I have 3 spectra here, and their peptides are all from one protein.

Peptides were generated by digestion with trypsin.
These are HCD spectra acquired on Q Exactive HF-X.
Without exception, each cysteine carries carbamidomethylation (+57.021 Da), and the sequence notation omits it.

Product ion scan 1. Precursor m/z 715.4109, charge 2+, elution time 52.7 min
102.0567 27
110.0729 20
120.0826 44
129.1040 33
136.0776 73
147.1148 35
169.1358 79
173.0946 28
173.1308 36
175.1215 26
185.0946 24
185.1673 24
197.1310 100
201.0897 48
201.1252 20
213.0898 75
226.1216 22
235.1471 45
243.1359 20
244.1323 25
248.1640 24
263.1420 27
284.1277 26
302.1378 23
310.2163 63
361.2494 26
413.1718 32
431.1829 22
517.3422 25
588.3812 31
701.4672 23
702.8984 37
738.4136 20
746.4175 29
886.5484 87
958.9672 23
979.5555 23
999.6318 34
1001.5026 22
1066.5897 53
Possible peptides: {"ETAELGQLAGVITK": "almost certain, 99%"}
Annotated peaks: 147.1148 y1 | 248.1640 y2 | 361.2494 y3 | 517.3422 y5 | 588.3812 y6 | 701.4672 y7 | 886.5484 y9 | 999.6318 y10 | 302.1378 b3 | 431.1829 b4 | 129.1040 y1-H2O | 213.0898 b2-H2O | 284.1277 b3-H2O | 413.1718 b4-H2O | 102.0567 a1

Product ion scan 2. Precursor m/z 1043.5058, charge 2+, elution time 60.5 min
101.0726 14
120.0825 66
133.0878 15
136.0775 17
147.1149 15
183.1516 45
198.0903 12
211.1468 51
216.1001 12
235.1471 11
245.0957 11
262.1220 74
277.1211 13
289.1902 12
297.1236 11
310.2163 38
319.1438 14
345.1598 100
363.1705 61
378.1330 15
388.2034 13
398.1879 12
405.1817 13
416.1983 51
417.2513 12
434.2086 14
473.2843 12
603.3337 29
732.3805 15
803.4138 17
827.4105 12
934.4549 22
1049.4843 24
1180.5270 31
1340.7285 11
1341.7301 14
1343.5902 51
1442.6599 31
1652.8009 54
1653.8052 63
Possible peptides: {"FNTAPIVYMDMAEWQAAK": "almost certain, 99%"}
Annotated peaks: 147.1149 y1 | 289.1902 y3 | 417.2513 y4 | 603.3337 y5 | 732.3805 y6 | 803.4138 y7 | 934.4549 y8 | 1049.4843 y9 | 1180.5270 y10 | 1343.5902 y11 | 1442.6599 y12 | 1652.8009 y14 | 262.1220 b2 | 363.1705 b3 | 434.2086 b4 | 245.0957 b2-NH3 | 345.1598 b3-H2O | 416.1983 b4-H2O | 183.1516 int PI-CO | 198.0903 int NT-H2O | 211.1468 int PI | 216.1001 int NT | 310.2163 int PIV | 473.2843 int PIVY | 101.0726 Imm-Q | 120.0825 Imm-F | 136.0775 Imm-Y | 1653.8052 y14 iso1

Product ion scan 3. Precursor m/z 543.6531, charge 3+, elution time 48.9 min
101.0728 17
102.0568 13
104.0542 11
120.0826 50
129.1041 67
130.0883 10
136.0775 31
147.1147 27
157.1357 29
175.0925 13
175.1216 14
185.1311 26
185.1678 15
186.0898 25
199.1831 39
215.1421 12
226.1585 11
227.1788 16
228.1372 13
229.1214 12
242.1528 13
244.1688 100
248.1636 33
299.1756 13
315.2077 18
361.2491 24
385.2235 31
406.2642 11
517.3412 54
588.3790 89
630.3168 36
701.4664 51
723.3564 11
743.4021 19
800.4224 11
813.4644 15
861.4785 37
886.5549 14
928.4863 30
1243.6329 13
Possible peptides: {"AKETAELGQLAGVITK": "almost certain, 99%"}
Annotated peaks: 147.1147 y1 | 248.1636 y2 | 361.2491 y3 | 517.3412 y5 | 588.3790 y6 | 701.4664 y7 | 886.5549 y9 | 630.3168 b6 | 743.4021 b7 | 800.4224 b8 | 928.4863 b9 | 129.1041 y1-H2O | 130.0883 y1-NH3 | 406.2642 y8-H2O++ | 228.1372 int AGV | 242.1528 int LAG | 299.1756 int LGQ | 101.0728 Imm-Q | 102.0568 Imm-E

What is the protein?
Putative hemin transport system permease protein HrtB (RAK27_12805, A0AAW9K1C8, Carnobacterium maltaromaticum).

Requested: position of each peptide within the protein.
AKETAELGQLAGVITK (80-95), ETAELGQLAGVITK (82-95), FNTAPIVYMDMAEWQAAK (168-185).

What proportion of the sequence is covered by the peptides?
9% of the protein: 34 of 358 residues.